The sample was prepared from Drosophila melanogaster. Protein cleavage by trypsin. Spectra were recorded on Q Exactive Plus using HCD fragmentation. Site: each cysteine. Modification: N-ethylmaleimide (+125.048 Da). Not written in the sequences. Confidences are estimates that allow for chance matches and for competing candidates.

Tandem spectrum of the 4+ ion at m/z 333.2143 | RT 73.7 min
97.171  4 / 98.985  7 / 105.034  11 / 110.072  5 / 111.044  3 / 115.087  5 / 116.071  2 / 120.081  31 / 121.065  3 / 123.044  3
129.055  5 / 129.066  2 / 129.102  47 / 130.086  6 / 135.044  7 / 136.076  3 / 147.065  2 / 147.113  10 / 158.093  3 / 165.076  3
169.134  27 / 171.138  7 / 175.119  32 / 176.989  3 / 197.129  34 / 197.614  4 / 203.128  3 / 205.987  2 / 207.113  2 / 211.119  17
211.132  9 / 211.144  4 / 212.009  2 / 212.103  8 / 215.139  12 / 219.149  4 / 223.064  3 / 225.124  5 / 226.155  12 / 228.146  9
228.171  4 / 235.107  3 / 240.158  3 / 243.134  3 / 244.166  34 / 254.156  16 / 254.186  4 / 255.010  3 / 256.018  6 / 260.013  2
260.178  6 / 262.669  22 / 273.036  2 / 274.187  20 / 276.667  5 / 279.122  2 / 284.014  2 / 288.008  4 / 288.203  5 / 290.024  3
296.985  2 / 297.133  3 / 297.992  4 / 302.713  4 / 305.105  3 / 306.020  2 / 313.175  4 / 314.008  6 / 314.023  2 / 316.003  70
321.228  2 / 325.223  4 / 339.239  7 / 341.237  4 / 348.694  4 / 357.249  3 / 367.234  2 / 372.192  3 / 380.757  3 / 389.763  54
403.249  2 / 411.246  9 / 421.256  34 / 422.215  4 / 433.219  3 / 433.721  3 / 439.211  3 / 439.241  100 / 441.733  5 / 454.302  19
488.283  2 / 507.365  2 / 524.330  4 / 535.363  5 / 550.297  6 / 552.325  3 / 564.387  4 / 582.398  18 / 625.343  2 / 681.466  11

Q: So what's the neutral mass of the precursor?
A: Multiplying (m/z − 1.00728) by 4 gives a neutral mass of 1328.828 Da.

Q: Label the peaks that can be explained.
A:
mz,ion
129.102,y1-H2O+
130.086,y1-NH3+
147.113,y1+
211.119,b2-NH3+
226.155,y2-H2O+
228.146,b2+
244.166,y2+
260.178,y7+++
276.667,b5++
325.223,int. PVK
339.239,y3-H2O+
341.237,y6++
357.249,y3+
389.763,y7++
411.246,a4+
422.215,b4-NH3+
439.241,b4+
454.302,y4+
524.330,a5+
535.363,int. PVKPL
552.325,b5+
582.398,y5+
681.466,y6+

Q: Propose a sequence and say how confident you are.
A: ARPNLPVKPLPK, secure, 99%

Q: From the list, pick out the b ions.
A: b2, b4 and b5.

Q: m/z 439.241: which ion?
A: The peak at m/z 439.241 is assigned to b4+, which represents the first 4 residues (ARPN), charge 1+.

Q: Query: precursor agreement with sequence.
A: Calc. m/z 333.2146, error -0.9 ppm.